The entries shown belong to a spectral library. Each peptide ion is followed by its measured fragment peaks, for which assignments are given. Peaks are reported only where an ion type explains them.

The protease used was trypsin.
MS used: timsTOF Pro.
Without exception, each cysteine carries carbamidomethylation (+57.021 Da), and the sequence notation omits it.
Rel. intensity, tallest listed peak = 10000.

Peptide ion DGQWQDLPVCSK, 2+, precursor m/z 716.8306
234.143; 168 "y2"
283.102; 220 "b3-H2O"
301.110; 1414 "b3"
315.146; 419 "internal QW"
347.136; 356 "internal VCS"
394.173; 2915 "y3"
430.173; 665 "internal WQD"
469.183; 209 "b4-H2O"
487.191; 1807 "b4"
493.240; 591 "y4"
500.222; 179 "internal GQWQ"
566.777; 414 "y9++"
572.286; 218 "y5-H2O"
590.295; 10000 "y5"
615.257; 555 "b5"
621.795; 681 "y10-H2O++"
703.378; 2881 "y6"
708.316; 352 "parent-NH3++"
712.270; 231 "b6-H2O"
713.244; 282 "b6-NH3"
730.276; 501 "b6"
800.384; 289 "y7-H2O"
818.403; 6035 "y7"
826.333; 302 "b7-NH3"
843.363; 323 "b7"
928.439; 2386 "y8-H2O"
946.464; 4333 "y8"
1039.477; 240 "b9"
1132.546; 3279 "y9"
Match probability: 0.99

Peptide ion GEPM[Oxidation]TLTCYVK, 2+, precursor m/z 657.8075
245.094; 156 "internal PM[Oxidation]"
284.121; 276 "b3"
409.241; 195 "y3"
459.223; 424 "internal PM[Oxidation]TL"
484.249; 168 "y8-CH4SO++"
516.254; 193 "y8++"
555.769; 1151 "y9-H2O++"
569.273; 441 "y4"
670.320; 1243 "y5"
720.304; 355 "internal PM[Oxidation]TLTC"
783.398; 1008 "y6"
866.444; 173 "y7-H2O"
884.452; 2388 "y7"
967.490; 304 "y8-CH4SO"
1031.491; 316 "y8"
1064.536; 2134 "y9-CH4SO"
1128.536; 10000 "y9"
Match probability: 0.99

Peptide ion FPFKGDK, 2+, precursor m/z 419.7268
217.136; 469 "a2"
262.140; 211 "y2"
301.146; 1075 "y3-H2O"
302.130; 414 "y3-NH3"
319.160; 5688 "y3"
373.219; 992 "internal PFK"
392.194; 165 "b3"
447.254; 4880 "y4"
448.219; 3301 "internal FKGD"
545.270; 312 "internal PFKGD"
577.307; 1186 "b5"
594.322; 10000 "y5"
691.375; 4365 "y6"
Match probability: 0.98